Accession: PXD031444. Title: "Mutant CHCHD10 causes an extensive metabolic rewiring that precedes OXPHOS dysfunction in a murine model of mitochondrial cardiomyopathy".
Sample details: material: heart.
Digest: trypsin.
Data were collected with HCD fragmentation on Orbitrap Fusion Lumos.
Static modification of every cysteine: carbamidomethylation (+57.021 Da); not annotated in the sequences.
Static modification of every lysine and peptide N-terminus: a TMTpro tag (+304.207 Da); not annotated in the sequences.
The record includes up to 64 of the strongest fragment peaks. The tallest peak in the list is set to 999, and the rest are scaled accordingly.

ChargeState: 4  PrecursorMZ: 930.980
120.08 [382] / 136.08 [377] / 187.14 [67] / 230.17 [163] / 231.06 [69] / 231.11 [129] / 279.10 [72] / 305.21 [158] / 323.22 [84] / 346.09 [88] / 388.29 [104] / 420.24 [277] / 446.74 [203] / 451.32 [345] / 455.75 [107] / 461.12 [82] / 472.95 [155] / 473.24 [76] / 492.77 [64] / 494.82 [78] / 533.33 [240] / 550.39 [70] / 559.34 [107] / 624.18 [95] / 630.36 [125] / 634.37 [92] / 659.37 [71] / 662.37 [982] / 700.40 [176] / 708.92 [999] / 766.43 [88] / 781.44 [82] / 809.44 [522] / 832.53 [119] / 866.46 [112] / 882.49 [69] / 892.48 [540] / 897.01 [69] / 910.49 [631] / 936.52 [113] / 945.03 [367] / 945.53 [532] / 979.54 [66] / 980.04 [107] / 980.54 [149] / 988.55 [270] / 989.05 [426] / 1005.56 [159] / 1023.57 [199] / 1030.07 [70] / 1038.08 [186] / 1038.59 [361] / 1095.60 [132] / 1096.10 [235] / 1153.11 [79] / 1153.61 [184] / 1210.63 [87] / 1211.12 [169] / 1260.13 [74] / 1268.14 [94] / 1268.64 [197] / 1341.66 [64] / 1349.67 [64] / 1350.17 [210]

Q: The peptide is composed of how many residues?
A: 26 amino acid residues.

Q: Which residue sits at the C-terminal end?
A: K, lysine.

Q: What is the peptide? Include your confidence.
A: DLEFTIYDDDDVSPFLDGLEERPQRK, firm

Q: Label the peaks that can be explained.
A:
ion	m/z
immonium F	120.08
immonium Y	136.08
int DD	231.06
int YD	279.10
whole tag	305.21
int DDD	346.09
b1	420.24
y1	451.32
int DDDD	461.12
y9^3	472.95
int PFLD	473.24
y5^2	494.82
b2	533.33
y6^2	559.34
y13^3	630.36
a3	634.37
y14^3	659.37
b3	662.37
y9-17^2	700.40
y9^2	708.92
y10^2	766.43
a4	781.44
b4	809.44
y4	832.53
a5	882.49
b5-18	892.48
b5	910.49
y13-17^2	936.52
y13^2	945.03
y13^2 isotope	945.53
y14-18^2	979.54
y14-17^2	980.04
y14-17^2 isotope	980.54
y14^2	988.55
y14^2 isotope	989.05
b6-18	1005.56
b6	1023.57
y15^2	1038.08
y15^2 isotope	1038.59
y16^2	1095.60
y16^2 isotope	1096.10
y17^2	1153.11
y17^2 isotope	1153.61
y18^2	1210.63
y18^2 isotope	1211.12
y19^2	1268.14
y19^2 isotope	1268.64
y20^2	1349.67